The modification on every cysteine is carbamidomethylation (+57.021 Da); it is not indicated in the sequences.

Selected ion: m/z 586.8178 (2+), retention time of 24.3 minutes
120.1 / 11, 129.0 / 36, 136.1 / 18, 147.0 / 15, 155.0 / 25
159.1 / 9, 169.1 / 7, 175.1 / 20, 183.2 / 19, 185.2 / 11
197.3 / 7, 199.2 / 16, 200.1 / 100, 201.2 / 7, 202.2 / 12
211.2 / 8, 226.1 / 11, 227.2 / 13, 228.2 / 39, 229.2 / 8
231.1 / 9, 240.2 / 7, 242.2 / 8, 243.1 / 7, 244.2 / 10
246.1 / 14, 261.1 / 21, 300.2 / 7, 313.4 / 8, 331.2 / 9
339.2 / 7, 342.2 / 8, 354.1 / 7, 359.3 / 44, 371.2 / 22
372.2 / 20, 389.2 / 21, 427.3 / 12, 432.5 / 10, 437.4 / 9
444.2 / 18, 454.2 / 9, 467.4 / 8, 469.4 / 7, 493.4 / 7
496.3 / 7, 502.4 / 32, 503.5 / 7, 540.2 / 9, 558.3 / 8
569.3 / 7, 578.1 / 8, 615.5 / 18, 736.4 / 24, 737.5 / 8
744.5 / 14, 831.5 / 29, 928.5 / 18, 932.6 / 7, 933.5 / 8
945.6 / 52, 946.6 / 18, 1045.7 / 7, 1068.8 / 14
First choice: NLNSELLQNK
Confidence: very high, 99%
Also possible: n/a
Mods: none
Monoisotopic mass: 1171.6197 Da
Precursor mass error: +1.1 ppm
Share of listed intensity explained: 50%
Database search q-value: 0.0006
Protein match: Glucose-6-phosphate 1-dehydrogenase (zwf, P57405)
Location: 361-370
Measured neutral mass: 1171.621 Da
Stretches of unproven order: N1-L2
Interpreted peaks: y1-H2O 129.0 | y1 147.0 | a2 200.1 | b2-NH3 211.2 | b2 228.2 | y2-NH3 244.2 | y2 261.1 | b3 342.2 | y3-H2O 371.2 | y3 389.2 | y4 502.4 | y4+i 503.5 | b5-H2O 540.2 | b5 558.3 | precursor-H2O²⁺ 578.1 | y5 615.5 | y6 744.5 | y7 831.5 | y8-NH3 928.5 | y8 945.6 | y8+i 946.6

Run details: The sample was prepared from Buchnera aphidicola str. APS (Acyrthosiphon pisum). Buchnera cells isolated from pea aphids, lysed (lysozyme, EDTA, Triton, DNase), pH 10, 5000g spins, 30,000g pellet in TET buffer; SDS-PAGE bands excised; C18 nanoLC-MS/MS on Orbitrap Fusion, HCD; SEQUEST/Proteome Discoverer. Sample conditions: strain: APS (symbiont of Acyrthosiphon pisum); material: Buchnera cells isolated from pea aphids; host: Acyrthosiphon pisum line LSR1, 4th instar. Cleavage enzyme: trypsin. Data acquired on Orbitrap Fusion. Fragment tolerance: 0.5 m/z.